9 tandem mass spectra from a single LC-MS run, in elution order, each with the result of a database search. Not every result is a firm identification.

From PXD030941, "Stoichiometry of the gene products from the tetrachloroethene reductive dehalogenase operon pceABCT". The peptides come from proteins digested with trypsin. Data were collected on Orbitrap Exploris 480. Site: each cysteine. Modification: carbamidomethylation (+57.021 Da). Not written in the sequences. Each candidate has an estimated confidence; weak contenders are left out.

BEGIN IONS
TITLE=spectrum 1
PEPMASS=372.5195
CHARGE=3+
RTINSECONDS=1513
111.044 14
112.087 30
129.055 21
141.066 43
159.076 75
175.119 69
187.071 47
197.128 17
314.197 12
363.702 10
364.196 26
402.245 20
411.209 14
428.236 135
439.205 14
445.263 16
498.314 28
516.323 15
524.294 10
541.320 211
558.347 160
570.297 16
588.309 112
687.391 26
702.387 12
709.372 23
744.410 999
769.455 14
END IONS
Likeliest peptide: (+42.01)-EQELENRR
Probability: 0.40
Could also be: (+42.01)-EQEELNRR 0.05; anything else 0.55
The order of two neighbouring residues is in doubt.
Annotated peaks (best match): 428.236 (y3-NH3), 175.119 (y1), 112.087 (imm(R-NH3)), 687.391 (y5), 445.263 (y3), 314.197 (y2-NH3)

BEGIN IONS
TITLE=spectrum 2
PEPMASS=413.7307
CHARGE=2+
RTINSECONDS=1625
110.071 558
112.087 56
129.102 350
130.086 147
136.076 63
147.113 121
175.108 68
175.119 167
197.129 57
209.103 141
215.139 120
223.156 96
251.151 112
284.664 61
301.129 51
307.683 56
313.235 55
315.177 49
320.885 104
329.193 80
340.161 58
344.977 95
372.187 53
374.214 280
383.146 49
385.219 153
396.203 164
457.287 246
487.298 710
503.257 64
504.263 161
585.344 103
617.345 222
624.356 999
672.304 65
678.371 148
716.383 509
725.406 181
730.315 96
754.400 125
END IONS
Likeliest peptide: TTHLAQR
Probability: 0.90
Annotated peaks: 624.356 (y5), 487.298 (y4), 110.071 (imm(H)), 374.214 (y3), 725.406 (y6), 175.119 (y1), 251.151 (internal-HL), 223.156 (internal-HL-CO), 175.108 (a2), 340.161 (b3), 112.087 (imm(R-NH3))

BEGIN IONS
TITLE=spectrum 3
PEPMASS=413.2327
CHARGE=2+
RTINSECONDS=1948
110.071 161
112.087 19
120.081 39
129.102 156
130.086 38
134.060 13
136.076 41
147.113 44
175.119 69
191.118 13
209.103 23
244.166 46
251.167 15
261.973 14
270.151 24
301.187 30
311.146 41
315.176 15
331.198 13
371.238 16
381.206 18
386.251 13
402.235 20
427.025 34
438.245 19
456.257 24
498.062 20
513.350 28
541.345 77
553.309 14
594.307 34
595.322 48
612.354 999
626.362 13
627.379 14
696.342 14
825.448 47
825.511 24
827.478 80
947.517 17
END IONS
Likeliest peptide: unassigned

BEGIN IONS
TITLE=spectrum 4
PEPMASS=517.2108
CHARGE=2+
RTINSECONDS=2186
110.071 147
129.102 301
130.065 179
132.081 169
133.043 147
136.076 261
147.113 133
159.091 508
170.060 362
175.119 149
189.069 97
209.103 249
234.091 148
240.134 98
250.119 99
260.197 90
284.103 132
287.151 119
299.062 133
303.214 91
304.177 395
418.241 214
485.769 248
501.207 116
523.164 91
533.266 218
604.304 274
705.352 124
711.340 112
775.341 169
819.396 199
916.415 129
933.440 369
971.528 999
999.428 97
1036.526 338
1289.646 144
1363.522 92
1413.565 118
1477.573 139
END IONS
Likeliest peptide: unknown

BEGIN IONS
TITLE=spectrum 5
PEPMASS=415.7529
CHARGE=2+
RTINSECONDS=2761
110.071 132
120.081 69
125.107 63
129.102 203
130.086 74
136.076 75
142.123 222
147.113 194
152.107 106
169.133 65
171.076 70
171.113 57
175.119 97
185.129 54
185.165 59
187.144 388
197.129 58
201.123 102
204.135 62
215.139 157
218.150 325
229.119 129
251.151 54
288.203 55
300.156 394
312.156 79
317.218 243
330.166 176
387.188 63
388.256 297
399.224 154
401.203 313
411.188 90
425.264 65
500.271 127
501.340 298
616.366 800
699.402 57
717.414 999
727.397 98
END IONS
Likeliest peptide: LTDIAVAK
Probability: 0.99
Annotated peaks: 717.414 (y7), 616.366 (y6), 300.156 (internal-DIA), 187.144 (a2), 218.150 (y2), 401.203 (internal-TDIA), 501.340 (y5), 388.256 (y4), 317.218 (y3), 129.102 (y1-H2O), 147.113 (y1), 330.166 (b3), 215.139 (b2), 399.224 (internal-DIAV), 229.119 (internal-DI), 201.123 (y2-NH3), 312.156 (b3-H2O), 130.086 (y1-NH3), 197.129 (b2-H2O), 699.402 (y7-H2O), 171.113 (internal-AV), 185.129 (internal-IA)

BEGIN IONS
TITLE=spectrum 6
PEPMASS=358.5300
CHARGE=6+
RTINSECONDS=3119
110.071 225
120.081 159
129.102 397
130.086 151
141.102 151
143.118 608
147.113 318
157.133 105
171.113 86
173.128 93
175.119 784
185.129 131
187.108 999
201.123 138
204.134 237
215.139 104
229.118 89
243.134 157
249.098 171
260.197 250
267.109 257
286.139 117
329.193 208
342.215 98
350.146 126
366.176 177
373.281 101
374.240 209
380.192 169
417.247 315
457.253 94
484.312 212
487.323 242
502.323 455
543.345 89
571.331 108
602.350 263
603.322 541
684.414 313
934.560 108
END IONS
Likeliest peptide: unknown

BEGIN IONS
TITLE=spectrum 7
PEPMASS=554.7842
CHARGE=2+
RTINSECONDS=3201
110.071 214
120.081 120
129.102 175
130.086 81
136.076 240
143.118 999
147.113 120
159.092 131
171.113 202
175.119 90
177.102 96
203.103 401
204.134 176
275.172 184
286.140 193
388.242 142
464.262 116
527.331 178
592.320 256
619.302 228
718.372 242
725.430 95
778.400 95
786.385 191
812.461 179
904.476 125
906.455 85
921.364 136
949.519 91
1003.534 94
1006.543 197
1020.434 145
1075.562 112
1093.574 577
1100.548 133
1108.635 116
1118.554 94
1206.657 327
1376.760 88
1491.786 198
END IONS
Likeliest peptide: GFSVVSEEVR
Probability: 0.80
Could also be: anything else 0.20
Annotated peaks: 718.372 (y6), 619.302 (y5), 904.476 (y8), 120.081 (imm(F)), 177.102 (a2), 175.119 (y1)

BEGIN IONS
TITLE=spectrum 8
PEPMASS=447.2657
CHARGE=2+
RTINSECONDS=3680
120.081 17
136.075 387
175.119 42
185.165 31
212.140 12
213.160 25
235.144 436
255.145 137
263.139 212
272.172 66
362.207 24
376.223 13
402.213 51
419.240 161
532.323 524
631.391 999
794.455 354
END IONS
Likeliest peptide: VYVLFPR
Probability: 0.95
Annotated peaks: 631.391 (y5), 532.323 (y4), 235.144 (a2), 136.075 (imm(Y)), 794.455 (y6), 263.139 (b2), 419.240 (y3), 255.145 (y2-NH3), 272.172 (y2), 402.213 (y3-NH3), 175.119 (y1), 185.165 (internal-VL-CO), 213.160 (internal-VL), 362.207 (b3), 120.081 (imm(F)), 376.223 (internal-YVL)

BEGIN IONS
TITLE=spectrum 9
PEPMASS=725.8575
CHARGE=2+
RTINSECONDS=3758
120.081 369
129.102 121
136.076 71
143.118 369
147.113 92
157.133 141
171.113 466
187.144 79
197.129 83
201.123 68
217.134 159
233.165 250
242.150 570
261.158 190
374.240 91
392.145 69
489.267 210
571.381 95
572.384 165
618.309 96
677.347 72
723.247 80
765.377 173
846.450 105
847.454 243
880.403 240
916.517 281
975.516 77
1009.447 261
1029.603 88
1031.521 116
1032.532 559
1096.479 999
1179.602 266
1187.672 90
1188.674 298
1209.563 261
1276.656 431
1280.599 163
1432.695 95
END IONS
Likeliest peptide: no peptide assigned